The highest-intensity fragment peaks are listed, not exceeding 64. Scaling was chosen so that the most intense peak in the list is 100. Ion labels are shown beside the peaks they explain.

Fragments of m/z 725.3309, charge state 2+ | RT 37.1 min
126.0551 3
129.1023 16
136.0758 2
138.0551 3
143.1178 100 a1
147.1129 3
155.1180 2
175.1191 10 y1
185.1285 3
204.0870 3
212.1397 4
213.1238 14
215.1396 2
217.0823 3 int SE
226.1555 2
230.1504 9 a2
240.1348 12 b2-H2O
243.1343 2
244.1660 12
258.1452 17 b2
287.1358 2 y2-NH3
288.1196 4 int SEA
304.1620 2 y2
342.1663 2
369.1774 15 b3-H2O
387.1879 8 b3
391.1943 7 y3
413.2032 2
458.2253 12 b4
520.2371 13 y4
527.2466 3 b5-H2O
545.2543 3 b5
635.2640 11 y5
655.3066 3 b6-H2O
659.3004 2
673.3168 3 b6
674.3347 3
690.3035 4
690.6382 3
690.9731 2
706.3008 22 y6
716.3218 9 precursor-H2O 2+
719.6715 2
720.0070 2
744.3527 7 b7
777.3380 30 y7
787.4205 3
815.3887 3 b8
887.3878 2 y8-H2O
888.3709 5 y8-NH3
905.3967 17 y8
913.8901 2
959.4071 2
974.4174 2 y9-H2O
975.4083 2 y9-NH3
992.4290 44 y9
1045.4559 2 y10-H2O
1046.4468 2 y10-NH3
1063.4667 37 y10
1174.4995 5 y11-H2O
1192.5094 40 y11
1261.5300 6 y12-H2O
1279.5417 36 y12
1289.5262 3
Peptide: [Carbamidomethyl]-LSEASQAADESER
Estimated confidence: moderate, 75%

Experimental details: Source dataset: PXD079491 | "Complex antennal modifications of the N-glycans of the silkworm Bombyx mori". Derived from Bombyx mori. Sample conditions: extract: HILIC glycopeptide enrichment, trypsin in-solution digest. Digestion protease: trypsin. Recorded with HCD fragmentation (instrument: Q Exactive HF).